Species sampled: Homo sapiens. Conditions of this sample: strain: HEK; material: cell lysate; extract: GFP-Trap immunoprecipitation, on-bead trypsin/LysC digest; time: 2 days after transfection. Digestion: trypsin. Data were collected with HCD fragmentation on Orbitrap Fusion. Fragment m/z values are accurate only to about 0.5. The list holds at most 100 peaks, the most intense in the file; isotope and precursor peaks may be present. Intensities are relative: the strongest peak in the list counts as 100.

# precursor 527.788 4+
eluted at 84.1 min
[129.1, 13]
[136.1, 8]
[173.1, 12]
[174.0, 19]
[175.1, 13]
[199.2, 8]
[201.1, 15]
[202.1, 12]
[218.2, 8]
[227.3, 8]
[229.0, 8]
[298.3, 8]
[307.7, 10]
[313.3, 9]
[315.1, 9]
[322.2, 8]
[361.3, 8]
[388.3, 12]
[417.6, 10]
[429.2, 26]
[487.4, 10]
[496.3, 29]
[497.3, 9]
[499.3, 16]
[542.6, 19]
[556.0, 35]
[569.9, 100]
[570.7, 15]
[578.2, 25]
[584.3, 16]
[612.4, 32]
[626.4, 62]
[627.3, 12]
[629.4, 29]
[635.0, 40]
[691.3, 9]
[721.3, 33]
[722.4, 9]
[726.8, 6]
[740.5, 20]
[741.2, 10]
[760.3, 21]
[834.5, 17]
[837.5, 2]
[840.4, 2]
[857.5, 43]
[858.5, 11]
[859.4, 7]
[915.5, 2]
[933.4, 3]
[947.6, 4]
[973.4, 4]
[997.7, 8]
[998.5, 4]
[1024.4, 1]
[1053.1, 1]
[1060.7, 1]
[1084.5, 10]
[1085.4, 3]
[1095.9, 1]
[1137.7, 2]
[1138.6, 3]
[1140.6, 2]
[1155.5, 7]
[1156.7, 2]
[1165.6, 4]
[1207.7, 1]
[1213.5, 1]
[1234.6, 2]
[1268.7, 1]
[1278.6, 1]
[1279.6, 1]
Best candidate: SRRVDFETFLPMLQAVAK, 0.99
Elemental formula: C95H154N26O26S | Monoisotopic mass: 2107.1248 Da | Intensity explained: 49% | Bonds covered: 9 of 17 | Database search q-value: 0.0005 | Protein: Myosin light chain 6B (MYL6B, P14649) | Measured neutral mass: 2107.123 Da | Order taken from the database: S1-V4, F6-T8, L13-Q14, A15-V16, A17-K18
Ion assignments:
- 218.2: y2
- 388.3: y4
- 629.4: y6
- 315.1: y6²⁺
- 760.3: y7
- 857.5: y8
- 429.2: y8²⁺
- 499.3: b4
- 307.7: b5²⁺
- 496.3: b8²⁺
- 1138.6: b9
- 569.9: b9²⁺
- 626.4: b10²⁺
- 740.5: b12²⁺
- 129.1: y1-H2O
- 612.4: y6-NH3
- 840.4: y8-NH3
- 973.4: b8-H2O
- 1234.6: b10-NH3
- 858.5: y8 iso1